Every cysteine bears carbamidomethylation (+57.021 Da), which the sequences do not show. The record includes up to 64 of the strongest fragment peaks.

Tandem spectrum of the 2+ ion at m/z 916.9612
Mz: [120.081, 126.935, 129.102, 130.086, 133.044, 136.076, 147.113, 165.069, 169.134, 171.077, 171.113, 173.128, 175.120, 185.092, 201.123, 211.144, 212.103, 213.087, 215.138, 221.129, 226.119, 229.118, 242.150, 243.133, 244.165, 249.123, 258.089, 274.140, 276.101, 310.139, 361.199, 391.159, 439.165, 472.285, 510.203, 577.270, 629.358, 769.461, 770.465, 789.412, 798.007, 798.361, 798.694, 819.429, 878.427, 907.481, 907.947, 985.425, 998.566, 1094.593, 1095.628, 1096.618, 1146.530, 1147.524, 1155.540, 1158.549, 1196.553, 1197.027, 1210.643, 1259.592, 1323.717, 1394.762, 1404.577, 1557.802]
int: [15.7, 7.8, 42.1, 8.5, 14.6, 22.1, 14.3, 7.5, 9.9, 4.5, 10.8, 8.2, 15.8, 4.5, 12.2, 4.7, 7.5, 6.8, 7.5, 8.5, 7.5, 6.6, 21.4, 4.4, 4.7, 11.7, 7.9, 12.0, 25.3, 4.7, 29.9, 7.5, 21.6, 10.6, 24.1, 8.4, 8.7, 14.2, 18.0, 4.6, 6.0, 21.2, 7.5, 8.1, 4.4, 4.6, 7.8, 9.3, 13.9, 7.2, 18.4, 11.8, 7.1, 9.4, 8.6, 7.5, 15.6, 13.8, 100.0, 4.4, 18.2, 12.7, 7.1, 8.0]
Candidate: M[Oxidation]QYALPDGSILEVGPAR (0.90)
Mods: oxidation on M1 | Calculated mass: 1831.9138 Da | Precursor error: -3.3 ppm | Intensity explained: 34% | Bond coverage: 6 of 16 | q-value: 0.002 | Protein's organism: Stylophora pistillata | Neutral mass: 1831.908 Da | Order taken from the database: M1-Q2, P6-D7, G8-A16
Interpreted peaks:
  1210.643 y12
  276.101 b2
  510.203 b4
  136.076 imm Y
  439.165 b3
  1323.717 y13
  175.120 y1
  998.566 y10
  1394.762 y14
  258.089 b2-H2O
  212.103 b2-CH4SO
  226.119 internal-GPA

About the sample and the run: The sample is from Stylophora pistillata. Tissue lysed in 5% SDS buffer with grinding and sonication, reduced (DTT), alkylated (IAA), ethanol-precipitated, digested with trypsin, C18 SPE desalted; label-free LC-MS/MS on Q Exactive HF (P. damicornis) and Orbitrap Fusion Lumos. Sample details: material: whole body tissue; treatment: seawater pCO2 ~940 ppm; time: 62 days; medium: seawater at 28 C; method: Q Exactive HF, label-free. Digestion: trypsin. Dissociation method: HCD.